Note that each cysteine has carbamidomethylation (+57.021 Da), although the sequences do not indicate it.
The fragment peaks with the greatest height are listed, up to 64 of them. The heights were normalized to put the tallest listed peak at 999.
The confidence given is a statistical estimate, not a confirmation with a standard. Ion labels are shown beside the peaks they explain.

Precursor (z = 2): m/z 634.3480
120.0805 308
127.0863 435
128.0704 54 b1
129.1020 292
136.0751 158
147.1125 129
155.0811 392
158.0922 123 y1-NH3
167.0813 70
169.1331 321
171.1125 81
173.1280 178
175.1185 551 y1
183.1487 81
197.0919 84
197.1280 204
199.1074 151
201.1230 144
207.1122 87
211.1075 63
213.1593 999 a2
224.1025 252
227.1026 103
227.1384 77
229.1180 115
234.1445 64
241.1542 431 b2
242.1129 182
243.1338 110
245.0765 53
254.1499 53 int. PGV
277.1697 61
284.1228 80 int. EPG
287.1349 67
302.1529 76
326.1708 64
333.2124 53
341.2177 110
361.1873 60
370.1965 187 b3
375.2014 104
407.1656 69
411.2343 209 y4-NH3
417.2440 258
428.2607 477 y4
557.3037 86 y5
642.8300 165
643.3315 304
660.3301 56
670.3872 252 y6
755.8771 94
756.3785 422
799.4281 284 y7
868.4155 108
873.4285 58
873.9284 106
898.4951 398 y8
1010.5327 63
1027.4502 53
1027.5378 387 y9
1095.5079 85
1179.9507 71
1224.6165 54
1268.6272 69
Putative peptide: [Delta:H(2)C(2)]-TLEVEIEPGVR
Conf.: favoured
Also possible: none close
Measured neutral mass: 1266.681 Da

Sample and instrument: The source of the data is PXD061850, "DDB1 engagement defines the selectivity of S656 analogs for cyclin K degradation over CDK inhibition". Organism(s): Homo sapiens. Recorded for this sample: strain: OCI-AML5; material: cells. Digestion of the proteins employed trypsin. Note that the data were acquired on Q Exactive HF with HCD fragmentation.